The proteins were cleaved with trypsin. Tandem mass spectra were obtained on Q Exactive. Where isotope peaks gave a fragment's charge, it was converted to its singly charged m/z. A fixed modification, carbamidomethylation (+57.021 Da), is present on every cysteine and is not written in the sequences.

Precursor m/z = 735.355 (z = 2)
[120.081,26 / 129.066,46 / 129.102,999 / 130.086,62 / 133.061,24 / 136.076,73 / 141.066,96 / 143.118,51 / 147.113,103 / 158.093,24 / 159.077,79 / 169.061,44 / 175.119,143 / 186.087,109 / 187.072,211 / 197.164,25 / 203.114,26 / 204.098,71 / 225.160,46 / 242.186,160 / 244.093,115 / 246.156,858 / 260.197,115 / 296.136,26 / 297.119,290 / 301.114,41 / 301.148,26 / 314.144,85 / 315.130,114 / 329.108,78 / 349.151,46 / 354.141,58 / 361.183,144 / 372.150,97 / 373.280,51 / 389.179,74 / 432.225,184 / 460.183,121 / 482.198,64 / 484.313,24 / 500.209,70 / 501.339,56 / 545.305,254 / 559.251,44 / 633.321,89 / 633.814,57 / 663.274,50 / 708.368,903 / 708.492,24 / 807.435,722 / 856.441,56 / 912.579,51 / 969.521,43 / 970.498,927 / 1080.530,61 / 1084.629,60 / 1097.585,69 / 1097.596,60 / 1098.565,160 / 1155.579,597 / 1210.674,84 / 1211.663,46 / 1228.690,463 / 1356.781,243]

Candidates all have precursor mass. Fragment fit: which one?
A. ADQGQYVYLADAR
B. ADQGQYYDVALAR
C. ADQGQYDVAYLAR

The answer is A. Count the b and y ions that match: 15 for A, 11 for B and 11 for C.

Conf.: confident
Ions assigned: 136.076 is immonium Y, 158.093 is y1-17, 159.077 is a2, 169.061 is b2-18, 175.119 is y1, 186.087 is internal QG, 187.072 is b2, 244.093 is internal DQ, 246.156 is y2, 297.119 is b3-18, 301.114 is internal DQG, 314.144 is internal QGQ, 315.130 is b3, 349.151 is internal GQY, 354.141 is b4-18, 361.183 is y3, 372.150 is b4, 432.225 is y4, 482.198 is b5-18, 500.209 is b5, 545.305 is y5, 633.321 is y11-18^2, 633.814 is y11-17^2, 663.274 is b6, 708.368 is y6, 807.435 is y7, 970.498 is y8, 1098.565 is y9, 1155.579 is y10